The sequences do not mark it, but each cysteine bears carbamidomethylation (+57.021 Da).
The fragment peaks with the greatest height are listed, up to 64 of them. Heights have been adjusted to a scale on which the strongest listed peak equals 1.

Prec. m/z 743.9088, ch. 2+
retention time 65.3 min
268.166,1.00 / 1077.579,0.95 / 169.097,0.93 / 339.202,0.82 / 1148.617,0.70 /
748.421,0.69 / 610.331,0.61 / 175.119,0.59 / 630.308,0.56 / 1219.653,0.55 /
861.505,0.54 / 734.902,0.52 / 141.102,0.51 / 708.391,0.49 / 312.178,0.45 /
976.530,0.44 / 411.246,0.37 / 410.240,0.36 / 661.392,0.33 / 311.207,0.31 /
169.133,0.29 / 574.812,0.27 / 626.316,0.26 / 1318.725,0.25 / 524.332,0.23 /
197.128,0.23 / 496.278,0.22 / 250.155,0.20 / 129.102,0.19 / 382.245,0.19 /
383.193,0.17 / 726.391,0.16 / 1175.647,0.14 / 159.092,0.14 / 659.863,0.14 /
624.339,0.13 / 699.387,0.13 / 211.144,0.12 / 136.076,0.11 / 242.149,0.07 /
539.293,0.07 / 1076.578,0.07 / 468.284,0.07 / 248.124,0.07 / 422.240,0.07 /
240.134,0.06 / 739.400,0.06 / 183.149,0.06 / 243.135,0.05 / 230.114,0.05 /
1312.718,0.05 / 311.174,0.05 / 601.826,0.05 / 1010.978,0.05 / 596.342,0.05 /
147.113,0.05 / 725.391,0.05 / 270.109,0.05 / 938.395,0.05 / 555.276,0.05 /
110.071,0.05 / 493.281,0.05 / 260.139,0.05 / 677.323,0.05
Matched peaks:
y1 +R	175.119
y2 +H	312.178
y3 +V	411.246
y4 +L	524.332
y5 +H	661.392
y6 +S	748.421
y7 +I	861.505
y8 +D	976.530
y9 +T	1077.579
y9^2	539.293
y10 +A	1148.617
y10^2	574.812
y11 +A	1219.653
y11^2	610.331
y12 +V	1318.725
y12^2	659.863
y13^2 +P	708.391
b2 +AP	169.097
b3 +V	268.166
b4 +A	339.202
b5 +A	410.240
b7 +TD	626.316
b8 +I	739.400
b11 +SHL	1076.578
b12 +V	1175.647
y13-H2O^2	699.387
b3-H2O	250.155
b6-H2O	493.281
a2	141.102
a4	311.207
a5	382.245
precursor-H2O^2	734.902
PV-CO internal	169.133
PV internal	197.128
VAA internal	242.149
PVAATD internal	555.276
immonium H	110.071
Peptide candidates:
1. APVAATDISHLVHR | firm, 99%
PTMs: none
Calculated monoisotopic mass: 1485.8052 Da
Error: -1.5 ppm
Share of listed intensity explained: 83%
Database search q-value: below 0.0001
Measured neutral mass: 1485.803 Da
Order taken from the database: none

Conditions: The analysed material came from Nematostella vectensis. Proteolysis was carried out with trypsin. Setup: Q Exactive, HCD.